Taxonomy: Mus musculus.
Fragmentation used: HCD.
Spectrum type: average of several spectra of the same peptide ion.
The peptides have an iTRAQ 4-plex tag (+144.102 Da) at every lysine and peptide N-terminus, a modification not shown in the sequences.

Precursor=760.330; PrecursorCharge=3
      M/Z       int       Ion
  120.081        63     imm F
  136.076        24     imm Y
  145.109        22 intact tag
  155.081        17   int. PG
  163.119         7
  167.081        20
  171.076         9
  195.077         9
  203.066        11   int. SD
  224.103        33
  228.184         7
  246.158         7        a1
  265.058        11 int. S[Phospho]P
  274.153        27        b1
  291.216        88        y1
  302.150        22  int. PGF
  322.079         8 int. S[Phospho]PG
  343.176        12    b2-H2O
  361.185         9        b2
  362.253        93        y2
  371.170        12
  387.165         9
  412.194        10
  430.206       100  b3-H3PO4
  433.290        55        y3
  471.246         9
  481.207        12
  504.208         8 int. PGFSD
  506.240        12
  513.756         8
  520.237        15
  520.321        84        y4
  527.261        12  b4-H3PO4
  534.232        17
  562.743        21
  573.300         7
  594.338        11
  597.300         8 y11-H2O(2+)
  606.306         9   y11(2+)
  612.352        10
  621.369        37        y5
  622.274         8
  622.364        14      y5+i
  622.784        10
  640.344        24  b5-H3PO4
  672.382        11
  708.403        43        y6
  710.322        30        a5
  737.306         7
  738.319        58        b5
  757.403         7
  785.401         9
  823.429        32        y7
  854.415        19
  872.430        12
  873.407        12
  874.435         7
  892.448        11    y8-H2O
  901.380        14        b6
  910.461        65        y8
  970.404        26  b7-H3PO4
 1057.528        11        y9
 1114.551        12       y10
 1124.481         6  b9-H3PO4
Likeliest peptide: ESS[Phospho]PLYS[Phospho]PGFSDSTSAAK
Probability: 95%
Runners-up: none found
Mods: phosphorylation on S3 and phosphorylation on S7
Formula: C87[13C]6H145N21[15N]2O39P2
Calculated mass: 2277.9687 Da
Organism: Mus musculus